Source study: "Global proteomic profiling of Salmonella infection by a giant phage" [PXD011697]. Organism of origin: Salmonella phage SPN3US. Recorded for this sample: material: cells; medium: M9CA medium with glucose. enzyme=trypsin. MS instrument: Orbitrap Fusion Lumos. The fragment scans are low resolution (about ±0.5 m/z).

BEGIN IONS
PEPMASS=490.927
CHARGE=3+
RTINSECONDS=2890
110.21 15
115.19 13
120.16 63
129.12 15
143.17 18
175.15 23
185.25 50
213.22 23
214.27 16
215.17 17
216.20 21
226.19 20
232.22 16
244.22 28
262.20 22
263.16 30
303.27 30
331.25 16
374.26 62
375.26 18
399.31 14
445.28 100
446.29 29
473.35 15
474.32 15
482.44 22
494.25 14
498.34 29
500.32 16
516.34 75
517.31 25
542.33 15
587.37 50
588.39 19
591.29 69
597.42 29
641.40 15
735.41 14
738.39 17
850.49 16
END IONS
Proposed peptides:
1) LVNTNVDQAAAAAGR: 99%
PTMs: none
Formula: C60H103N21O22
Explained intensity: 55%
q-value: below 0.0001
Order taken from the database: L1-V2, N3-N5, D7-Q8
Peak assignments:
175.15	y1
185.25	a2
213.22	b2
215.17	y2-17
232.22	y2
303.27	y3
374.26	y4
375.26	y4+i
445.28	y5
446.29	y5+i
498.34	y6-18
516.34	y6
517.31	y6+i
542.33	b5
587.37	y7
588.39	y7+i
641.40	b6
738.39	b7-18